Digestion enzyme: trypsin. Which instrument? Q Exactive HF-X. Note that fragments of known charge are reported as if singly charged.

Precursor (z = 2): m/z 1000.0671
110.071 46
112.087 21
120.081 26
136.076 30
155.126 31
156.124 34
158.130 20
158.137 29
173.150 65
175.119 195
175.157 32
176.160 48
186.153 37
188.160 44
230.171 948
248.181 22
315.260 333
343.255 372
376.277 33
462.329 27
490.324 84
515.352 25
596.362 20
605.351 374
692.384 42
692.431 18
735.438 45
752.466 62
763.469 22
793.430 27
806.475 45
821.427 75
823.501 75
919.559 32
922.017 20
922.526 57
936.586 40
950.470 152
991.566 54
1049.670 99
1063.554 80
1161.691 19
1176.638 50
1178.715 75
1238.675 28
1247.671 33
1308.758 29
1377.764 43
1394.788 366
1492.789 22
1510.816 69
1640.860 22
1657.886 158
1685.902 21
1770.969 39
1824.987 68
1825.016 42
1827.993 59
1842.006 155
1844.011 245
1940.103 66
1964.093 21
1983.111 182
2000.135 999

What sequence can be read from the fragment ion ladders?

Taking the precursor at m/z 1000.0671 with its charge of 2+, we get a neutral mass of 1998.120 Da.

y series from the C-terminal end, starting value H2O + H+ (19.018):
y1 175.119: +156.101 = R
y ion 752.466: +577.347 = an unassigned stretch
y ion 823.501: +71.035 = A
y ion 936.586: +113.085 = L/I
y ion 1049.670: +113.084 = L/I
y ion 1178.715: +129.045 = E
y ion 1394.788: +216.073 = a gap (could be D + T, or E + S, in either order)
Difference between MH+ and the last y ion: 604.34 = an unassigned stretch

Reading from the N-terminal end, the b series starts at a proton (1.007):
b1 343.255: +342.248 = L/I with the terminal +229.16
b2 490.324: +147.069 = F
b3 605.351: +115.027 = D
b4 692.384: +87.033 = S
b5 821.427: +129.043 = E
b6 950.470: +129.043 = E
b7 1063.554: +113.084 = L/I
b8 1176.638: +113.084 = L/I
b9 1247.671: +71.033 = A
b ion 1825.016: +577.345 = an unassigned stretch
MH+ - H2O - last b ion: 156.10 = R

The steps fix (tmt)-LFDSEELLA<gap 577.345>R, where a mass stands for residues that they leave open. I and L are not distinguished.

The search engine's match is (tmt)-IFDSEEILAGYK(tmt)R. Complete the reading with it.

The gap of 577.345 is GYK(tmt), calculated 577.343.
Total: 1998.119 Da calculated, 1998.120 Da from the precursor.

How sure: confident
What each peak is: tag ion (230.171); b3 (605.351); b1 (343.255); y10 (1394.788); a1 (315.260); y1 (175.119); b6 (950.470); y7 (1049.670); b2 (490.324); b7 (1063.554); y8 (1178.715); b5 (821.427); y5 (823.501); y4 (752.466); b8 (1176.638); y5-NH3 (806.475); y4-NH3 (735.438); y10-NH3 (1377.764); b4 (692.384); b12 (1825.016); y6 (936.586); b9 (1247.671); y6-NH3 (919.559); Y immonium (136.076); a2 (462.329); a5 (793.430); F immonium (120.081); y2-NH3 (515.352); y11-NH3 (1492.789); R-NH3 immonium (112.087); y8-NH3 (1161.691)